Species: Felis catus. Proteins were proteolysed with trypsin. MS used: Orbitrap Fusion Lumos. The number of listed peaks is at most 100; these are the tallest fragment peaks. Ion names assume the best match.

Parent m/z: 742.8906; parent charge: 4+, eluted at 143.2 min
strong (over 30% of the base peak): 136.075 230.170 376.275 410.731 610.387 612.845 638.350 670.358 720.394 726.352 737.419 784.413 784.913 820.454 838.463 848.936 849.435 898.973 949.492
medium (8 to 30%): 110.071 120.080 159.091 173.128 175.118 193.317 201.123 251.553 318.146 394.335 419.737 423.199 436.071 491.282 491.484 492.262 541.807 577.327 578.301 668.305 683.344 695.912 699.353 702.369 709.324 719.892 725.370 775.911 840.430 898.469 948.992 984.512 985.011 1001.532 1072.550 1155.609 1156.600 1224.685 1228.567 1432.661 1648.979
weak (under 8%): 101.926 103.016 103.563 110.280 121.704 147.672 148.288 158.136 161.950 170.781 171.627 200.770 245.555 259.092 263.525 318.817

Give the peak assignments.
  110.071 Imm-H
  120.080 Imm-F
  136.075 Imm-Y
  173.128 int(VT-CO)
  201.123 int(VT)
  230.170 tag ion
  259.092 int(EE)
  376.275 y1
  491.282 b3
  541.807 y7^2
  577.327 y8^2
  610.387 y3
  612.845 y9^2
  638.350 b4
  670.358 y10^2
  719.892 y11^2
  737.419 b5
  784.413 y12^2
  784.913 y12^2 13C
  820.454 b6-H2O
  838.463 b6
  840.430 y13-NH3^2
  848.936 y13^2
  849.435 y13^2 13C
  898.469 y14^2
  898.973 y14^2 13C
  948.992 y15^2
  949.492 y15^2 13C
  984.512 y16^2
  985.011 y16^2 13C
  1001.532 b7
  1155.609 b9-H2O
  1224.685 y9

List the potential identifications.
[+229.1629]-GFGFVTYATVEEVDAAMNARPHK[+229.1629] - confident, 99%

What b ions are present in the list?
b3, b4, b5, b6 and b7.

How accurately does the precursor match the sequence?
The m/z should be 742.8902 in theory, so the error is +0.5 ppm.